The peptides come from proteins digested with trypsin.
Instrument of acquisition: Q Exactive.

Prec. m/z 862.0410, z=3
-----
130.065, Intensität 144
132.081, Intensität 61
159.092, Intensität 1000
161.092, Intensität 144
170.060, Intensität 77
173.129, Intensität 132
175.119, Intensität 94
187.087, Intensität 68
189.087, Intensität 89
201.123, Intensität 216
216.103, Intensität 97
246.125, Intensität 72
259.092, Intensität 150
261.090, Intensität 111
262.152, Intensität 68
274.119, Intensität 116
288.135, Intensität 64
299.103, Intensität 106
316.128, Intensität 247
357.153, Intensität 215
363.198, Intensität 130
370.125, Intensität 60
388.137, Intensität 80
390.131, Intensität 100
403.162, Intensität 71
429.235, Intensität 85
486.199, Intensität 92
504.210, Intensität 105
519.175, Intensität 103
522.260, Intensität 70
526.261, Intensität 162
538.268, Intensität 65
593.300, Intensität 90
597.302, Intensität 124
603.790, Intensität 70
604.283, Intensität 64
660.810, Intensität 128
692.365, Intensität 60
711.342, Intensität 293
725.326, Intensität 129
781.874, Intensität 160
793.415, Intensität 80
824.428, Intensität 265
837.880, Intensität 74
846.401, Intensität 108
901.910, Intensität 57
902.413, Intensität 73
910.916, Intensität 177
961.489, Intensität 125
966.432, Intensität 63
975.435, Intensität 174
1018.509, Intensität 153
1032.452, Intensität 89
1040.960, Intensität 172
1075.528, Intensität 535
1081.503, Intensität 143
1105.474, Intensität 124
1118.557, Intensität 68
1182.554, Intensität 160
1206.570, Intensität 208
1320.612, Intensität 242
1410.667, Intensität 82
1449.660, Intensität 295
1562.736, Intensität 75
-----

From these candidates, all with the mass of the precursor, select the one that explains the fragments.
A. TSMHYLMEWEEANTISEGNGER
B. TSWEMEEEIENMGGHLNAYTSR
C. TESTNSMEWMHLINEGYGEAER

TSWEMEEEIENMGGHLNAYTSR, labeled B. Matched fragment ions of the b and y series: 2 for A, 26 for B and 4 for C.

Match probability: 0.99
Peak assignments:
| m/z | ion |
|---|---|
| 159.092 | imm(W) |
| 161.092 | a2+ |
| 175.119 | y1+ |
| 189.087 | b2+ |
| 246.125 | int SW-CO |
| 259.092 | int EE |
| 261.090 | int EM |
| 262.152 | y2+ |
| 274.119 | int SW |
| 288.135 | int WE-CO |
| 316.128 | int WE |
| 357.153 | b3-H2O+ |
| 363.198 | y3+ |
| 370.125 | int EEE-H2O |
| 388.137 | int EEE |
| 390.131 | int EME |
| 403.162 | int SWE |
| 486.199 | b4-H2O+ |
| 504.210 | b4+ |
| 519.175 | int EMEE |
| 526.261 | y4+ |
| 538.268 | y10++ |
| 597.302 | y5+ |
| 603.790 | y11++ |
| 660.810 | y12++ |
| 711.342 | y6+ |
| 725.326 | y13++ |
| 781.874 | y14++ |
| 824.428 | y7+ |
| 837.880 | y15-NH3++ |
| 846.401 | y15++ |
| 901.910 | y16-H2O++ |
| 902.413 | y16-H2O++ 13C |
| 910.916 | y16++ |
| 961.489 | y8+ |
| 966.432 | y17-H2O++ |
| 975.435 | y17++ |
| 1018.509 | y9+ |
| 1032.452 | y18-NH3++ |
| 1040.960 | y18++ |
| 1075.528 | y10+ |
| 1105.474 | y19++ |
| 1206.570 | y11+ |
| 1320.612 | y12+ |
| 1449.660 | y13+ |
| 1562.736 | y14+ |